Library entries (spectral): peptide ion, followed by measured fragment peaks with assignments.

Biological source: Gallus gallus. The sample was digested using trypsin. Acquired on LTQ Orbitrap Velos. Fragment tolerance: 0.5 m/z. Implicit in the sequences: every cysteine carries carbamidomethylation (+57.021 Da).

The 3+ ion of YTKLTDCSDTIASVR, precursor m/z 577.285
[237.08,4%] a2,
[265.23,5%] b2,
[361.28,24%] y3,
[372.37,6%],
[393.28,4%] b3,
[413.88,4%],
[427.94,3%],
[432.31,100%] y4,
[433.22,16%] y4 13C,
[469.42,3%],
[475.45,6%],
[476.19,4%],
[477.98,3%],
[484.25,22%],
[484.94,47%] b8^2+,
[495.95,7%],
[504.68,5%],
[506.21,4%] b4,
[520.08,7%],
[524.65,5%],
[528.22,6%],
[533.71,4%],
[534.38,6%],
[535.15,8%],
[536.76,4%],
[541.16,14%],
[542.79,20%] b9^2+,
[543.40,4%],
[545.36,34%] y5,
[546.40,10%] y5 13C,
[547.17,4%],
[584.43,11%] b10-H2O^2+,
[586.28,3%],
[593.45,30%] b10^2+,
[607.42,9%] b5,
[618.56,7%],
[627.27,12%],
[632.01,12%],
[635.98,22%],
[641.00,34%] b11-H2O^2+,
[646.44,17%] y6,
[647.66,4%],
[650.02,25%] b11^2+,
[660.32,4%],
[676.47,8%] b12-H2O^2+,
[685.61,15%] b12^2+,
[720.05,8%] b13-H2O^2+,
[722.40,9%] b6,
[724.39,7%],
[725.08,9%],
[729.38,5%],
[733.10,4%],
[733.76,18%] y13^2+,
[743.46,5%] y7-H2O,
[761.43,14%] y7,
[775.61,6%],
[784.37,6%],
[789.29,4%],
[830.52,7%] y8-H2O,
[848.43,4%] y8,
[968.61,4%],
[969.56,5%] b8,
[1084.50,3%] b9,
[1185.59,5%] b10
Conf.: almost certain